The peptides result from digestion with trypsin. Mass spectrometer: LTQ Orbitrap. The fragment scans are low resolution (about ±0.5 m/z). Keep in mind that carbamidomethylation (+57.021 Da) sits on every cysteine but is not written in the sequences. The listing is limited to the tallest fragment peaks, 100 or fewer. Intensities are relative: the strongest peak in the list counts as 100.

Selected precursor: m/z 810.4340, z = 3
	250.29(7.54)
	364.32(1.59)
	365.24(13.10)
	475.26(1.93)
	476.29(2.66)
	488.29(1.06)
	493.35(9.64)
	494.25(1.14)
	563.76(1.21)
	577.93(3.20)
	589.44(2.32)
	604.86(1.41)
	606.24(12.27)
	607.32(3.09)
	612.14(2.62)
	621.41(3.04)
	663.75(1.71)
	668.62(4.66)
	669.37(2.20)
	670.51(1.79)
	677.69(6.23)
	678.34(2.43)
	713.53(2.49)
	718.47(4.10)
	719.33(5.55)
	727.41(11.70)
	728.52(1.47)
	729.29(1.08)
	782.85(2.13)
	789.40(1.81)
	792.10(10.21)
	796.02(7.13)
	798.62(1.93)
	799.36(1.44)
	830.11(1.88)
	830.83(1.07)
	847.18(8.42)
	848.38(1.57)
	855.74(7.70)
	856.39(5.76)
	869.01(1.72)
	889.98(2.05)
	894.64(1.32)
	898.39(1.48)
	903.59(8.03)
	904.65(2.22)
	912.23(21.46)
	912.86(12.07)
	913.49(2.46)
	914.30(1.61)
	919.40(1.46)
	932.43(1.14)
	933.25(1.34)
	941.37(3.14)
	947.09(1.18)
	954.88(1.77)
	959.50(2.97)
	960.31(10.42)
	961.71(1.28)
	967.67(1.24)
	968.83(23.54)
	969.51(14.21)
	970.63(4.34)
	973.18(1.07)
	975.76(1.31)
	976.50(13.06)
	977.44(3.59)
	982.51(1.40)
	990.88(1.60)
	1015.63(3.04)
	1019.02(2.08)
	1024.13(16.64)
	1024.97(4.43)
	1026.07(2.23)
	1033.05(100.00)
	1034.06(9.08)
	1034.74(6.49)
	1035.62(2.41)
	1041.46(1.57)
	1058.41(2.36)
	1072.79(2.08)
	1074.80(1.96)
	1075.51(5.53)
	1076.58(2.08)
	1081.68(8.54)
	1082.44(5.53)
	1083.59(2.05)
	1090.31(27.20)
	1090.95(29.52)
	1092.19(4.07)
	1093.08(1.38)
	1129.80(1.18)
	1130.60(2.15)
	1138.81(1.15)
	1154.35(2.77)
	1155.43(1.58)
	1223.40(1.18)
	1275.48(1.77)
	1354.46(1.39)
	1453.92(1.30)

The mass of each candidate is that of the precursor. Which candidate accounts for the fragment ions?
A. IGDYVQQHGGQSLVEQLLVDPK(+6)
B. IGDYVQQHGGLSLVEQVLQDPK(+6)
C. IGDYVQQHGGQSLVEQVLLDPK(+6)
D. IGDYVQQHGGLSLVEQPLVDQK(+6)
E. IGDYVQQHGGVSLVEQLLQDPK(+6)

Result: E, IGDYVQQHGGVSLVEQLLQDPK(+6).

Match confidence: firm
Peak identities:
250.29	y2
365.24	y3
476.29	y4-NH3
493.35	y4
494.25	y4 iso1
577.93	b11^2
606.24	y5
607.32	y5 iso1
621.41	b12^2
718.47	b14-H2O^2
719.33	y6
727.41	b14^2
792.10	b15^2
903.59	b17-H2O^2
912.23	b17^2
913.49	a8
959.50	y8-NH3
968.83	b18^2
976.50	y8
977.44	y8 iso1
1024.13	b19-H2O^2
1033.05	b19^2
1072.79	y19^2
1075.51	y9
1076.58	y9 iso1
1081.68	b20-H2O^2
1090.95	b20^2